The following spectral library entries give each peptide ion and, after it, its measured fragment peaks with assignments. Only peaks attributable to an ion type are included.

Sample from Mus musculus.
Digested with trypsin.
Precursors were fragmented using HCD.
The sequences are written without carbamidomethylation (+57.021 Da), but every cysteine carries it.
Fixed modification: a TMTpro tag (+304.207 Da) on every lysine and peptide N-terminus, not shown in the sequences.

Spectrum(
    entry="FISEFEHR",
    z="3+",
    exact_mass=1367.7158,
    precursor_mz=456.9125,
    peaks=[(1057.552, 12, "b6"), (928.510, 19, "b5"), (917.448, 41, "y7"), (804.363, 436, "y6"), (787.344, 30, "y6-17"), (786.353, 75, "y6-18"), (781.442, 170, "b4"), (763.431, 39, "b4-18"), (753.447, 40, "a4"), (717.332, 226, "y5"), (699.321, 70, "y5-18"), (652.399, 160, "b3"), (634.389, 190, "b3-18"), (624.404, 13, "a3"), (588.289, 431, "y4"), (571.262, 19, "y4-17"), (570.279, 18, "y4-18"), (565.367, 313, "b2"), (537.372, 46, "a2"), (452.282, 999, "b1"), (441.221, 196, "y3"), (424.288, 192, "a1"), (424.194, 14, "y3-17"), (423.210, 35, "y3-18"), (414.177, 11, "internal-FEH"), (402.685, 37, "y6^2+"), (350.164, 65, "y5-18^2+"), (312.178, 359, "y2"), (305.214, 125, "intact tag"), (294.648, 76, "y4^2+"), (294.168, 23, "y2-18"), (277.119, 16, "internal-EF"), (267.109, 15, "internal-EH"), (249.123, 33, "internal-EF-28"), (249.098, 23, "internal-EH-18"), (217.082, 62, "internal-SE"), (212.109, 31, "y3-18^2+"), (199.071, 28, "internal-SE-18"), (189.087, 61, "internal-SE-28"), (175.119, 263, "y1"), (158.092, 28, "y1-17"), (157.108, 13, "y1-18"), (156.593, 56, "y2^2+"), (120.081, 473, "F immonium")]
)
Confidence: confident